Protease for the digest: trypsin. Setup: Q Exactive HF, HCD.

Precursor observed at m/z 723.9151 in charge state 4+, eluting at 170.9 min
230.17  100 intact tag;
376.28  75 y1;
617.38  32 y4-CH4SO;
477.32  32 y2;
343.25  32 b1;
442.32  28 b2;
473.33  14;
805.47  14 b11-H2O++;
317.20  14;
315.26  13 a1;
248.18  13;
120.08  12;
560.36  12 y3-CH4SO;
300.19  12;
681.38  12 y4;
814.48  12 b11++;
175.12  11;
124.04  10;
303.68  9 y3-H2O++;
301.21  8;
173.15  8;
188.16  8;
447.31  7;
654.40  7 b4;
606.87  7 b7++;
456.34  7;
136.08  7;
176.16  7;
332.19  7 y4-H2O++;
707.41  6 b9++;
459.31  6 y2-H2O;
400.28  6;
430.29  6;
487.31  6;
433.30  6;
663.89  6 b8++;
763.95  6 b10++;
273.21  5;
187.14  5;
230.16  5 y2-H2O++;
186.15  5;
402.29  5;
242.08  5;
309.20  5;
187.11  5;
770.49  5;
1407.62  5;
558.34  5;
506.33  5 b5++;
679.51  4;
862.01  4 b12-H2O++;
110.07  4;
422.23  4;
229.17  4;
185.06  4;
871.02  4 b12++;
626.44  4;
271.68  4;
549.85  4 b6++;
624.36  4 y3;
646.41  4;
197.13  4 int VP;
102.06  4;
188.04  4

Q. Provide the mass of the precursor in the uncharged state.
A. 2891.631 Da. Working: subtract the proton mass 1.00728 from the m/z, then multiply by 4.

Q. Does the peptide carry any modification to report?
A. Yes, specifically a TMT 6/10/11-plex tag on the N-terminus, a TMT 6/10/11-plex tag on K5, oxidation on M19 and a TMT 6/10/11-plex tag on K21.

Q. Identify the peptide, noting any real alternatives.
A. [+229.1629]-LVPDK[+229.1629]SNNSLTIIDSGVGM[+15.9949]TK[+229.1629] (very strong)

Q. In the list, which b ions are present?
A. b1, b2, b4, b5, b6, b7, b8, b9, b10, b11 and b12.

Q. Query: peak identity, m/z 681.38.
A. mz=681.38; ion=y4; description=the last 4 residues (GMTK), charge 1+

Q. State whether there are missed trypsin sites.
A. 1 skipped, after K5.